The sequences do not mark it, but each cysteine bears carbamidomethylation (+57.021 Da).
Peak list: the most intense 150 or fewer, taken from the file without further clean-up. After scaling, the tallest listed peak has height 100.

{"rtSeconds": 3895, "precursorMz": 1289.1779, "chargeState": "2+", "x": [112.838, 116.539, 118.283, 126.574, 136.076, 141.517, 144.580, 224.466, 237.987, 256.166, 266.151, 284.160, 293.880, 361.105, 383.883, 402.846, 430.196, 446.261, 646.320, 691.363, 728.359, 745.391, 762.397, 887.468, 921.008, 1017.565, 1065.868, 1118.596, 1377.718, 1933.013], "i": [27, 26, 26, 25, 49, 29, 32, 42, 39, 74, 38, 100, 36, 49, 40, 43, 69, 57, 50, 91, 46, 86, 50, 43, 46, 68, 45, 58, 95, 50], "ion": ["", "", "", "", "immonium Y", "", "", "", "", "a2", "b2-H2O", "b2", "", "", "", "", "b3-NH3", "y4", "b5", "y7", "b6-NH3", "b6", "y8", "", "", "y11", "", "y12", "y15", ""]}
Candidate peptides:
1. [+42.0106]-QIYAQVINDLTGTTLAAASSAGLEK | 0.35

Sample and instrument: The sample derives from Prevotella intermedia ATCC 25611 = DSM 20706. Sample details: strain: ATCC 25611. Proteins were proteolysed with trypsin. Acquisition instrument: Orbitrap Fusion Lumos.